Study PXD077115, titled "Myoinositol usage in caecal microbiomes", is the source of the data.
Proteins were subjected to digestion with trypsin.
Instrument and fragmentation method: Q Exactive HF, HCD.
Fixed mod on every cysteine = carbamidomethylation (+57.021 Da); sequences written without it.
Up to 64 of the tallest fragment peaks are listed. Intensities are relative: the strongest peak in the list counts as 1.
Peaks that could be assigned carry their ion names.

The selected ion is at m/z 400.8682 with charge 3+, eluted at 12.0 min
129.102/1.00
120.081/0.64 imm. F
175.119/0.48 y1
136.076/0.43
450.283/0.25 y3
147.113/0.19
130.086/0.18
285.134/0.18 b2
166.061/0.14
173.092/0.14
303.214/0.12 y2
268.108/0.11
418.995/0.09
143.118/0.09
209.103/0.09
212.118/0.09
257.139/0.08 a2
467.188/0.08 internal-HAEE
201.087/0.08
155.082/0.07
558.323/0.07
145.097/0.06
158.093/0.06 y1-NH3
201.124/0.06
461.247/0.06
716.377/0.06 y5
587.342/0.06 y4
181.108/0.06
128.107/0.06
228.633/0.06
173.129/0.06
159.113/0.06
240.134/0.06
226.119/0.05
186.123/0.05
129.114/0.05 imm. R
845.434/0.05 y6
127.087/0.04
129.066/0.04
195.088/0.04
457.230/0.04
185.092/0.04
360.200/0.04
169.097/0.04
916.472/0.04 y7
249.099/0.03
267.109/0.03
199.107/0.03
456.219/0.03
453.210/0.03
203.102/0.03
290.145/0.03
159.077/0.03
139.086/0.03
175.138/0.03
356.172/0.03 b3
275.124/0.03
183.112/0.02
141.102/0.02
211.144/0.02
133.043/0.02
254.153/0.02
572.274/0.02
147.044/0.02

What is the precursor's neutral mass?
M = (m/z − 1.00728) × 3 = 1199.583 Da.

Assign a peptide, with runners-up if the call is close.
FHAEEHFKR, 0.99

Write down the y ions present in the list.
y1, y2, y3, y4, y5, y6 and y7.

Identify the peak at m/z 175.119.
The ion y1 gives the peak at m/z 175.119; it corresponds to the last residue (R), charge 1+.

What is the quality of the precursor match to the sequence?
Computed m/z 400.8685, giving -0.7 ppm error.

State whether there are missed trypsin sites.
Yes: after K8 (1 in all).